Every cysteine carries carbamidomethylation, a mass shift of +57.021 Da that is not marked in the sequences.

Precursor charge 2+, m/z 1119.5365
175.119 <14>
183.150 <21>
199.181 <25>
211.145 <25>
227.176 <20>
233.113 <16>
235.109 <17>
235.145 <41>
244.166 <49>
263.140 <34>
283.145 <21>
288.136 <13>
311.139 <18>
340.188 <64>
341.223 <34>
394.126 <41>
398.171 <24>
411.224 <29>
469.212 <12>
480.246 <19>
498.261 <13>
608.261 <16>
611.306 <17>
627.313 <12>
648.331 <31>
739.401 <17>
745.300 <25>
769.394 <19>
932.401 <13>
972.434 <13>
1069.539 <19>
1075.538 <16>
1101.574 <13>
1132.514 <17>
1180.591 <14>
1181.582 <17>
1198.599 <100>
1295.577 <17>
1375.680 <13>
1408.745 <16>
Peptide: LLNIKNDEEEPLEASFYVD
P(correct): 0.85
Not ruled out: another sequence or form (confidence 0.15)
Mods: none
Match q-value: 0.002
Observed mass: 2237.058 Da
Order taken from the database: I4-E9, A14-Y17, V18-D19
Fragment assignments: [(199.181, "a2"), (227.176, "b2"), (233.113, "y2"), (340.188, "EPL internal"), (341.223, "b3"), (398.171, "SFY internal"), (411.224, "PLEA internal"), (469.212, "ASFY internal"), (498.261, "PLEAS internal"), (648.331, "b11(2+)"), (769.394, "b13(2+)"), (1069.539, "b9"), (1180.591, "b10-H2O"), (1181.582, "b10-NH3"), (1198.599, "b10"), (1408.745, "b12")]

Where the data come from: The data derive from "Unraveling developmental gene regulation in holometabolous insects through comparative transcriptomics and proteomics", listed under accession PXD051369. Sample origin: Bombyx mori. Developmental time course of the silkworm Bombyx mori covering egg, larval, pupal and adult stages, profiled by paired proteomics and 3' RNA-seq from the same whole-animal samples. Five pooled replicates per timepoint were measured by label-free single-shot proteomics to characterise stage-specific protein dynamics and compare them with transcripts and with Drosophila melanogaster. Experimental condition: material: whole animal; time: egg, freshly laid (white); stage: egg. The peptides come from proteins digested with trypsin. Fragmentation by HCD; spectra measured on Orbitrap Exploris 480.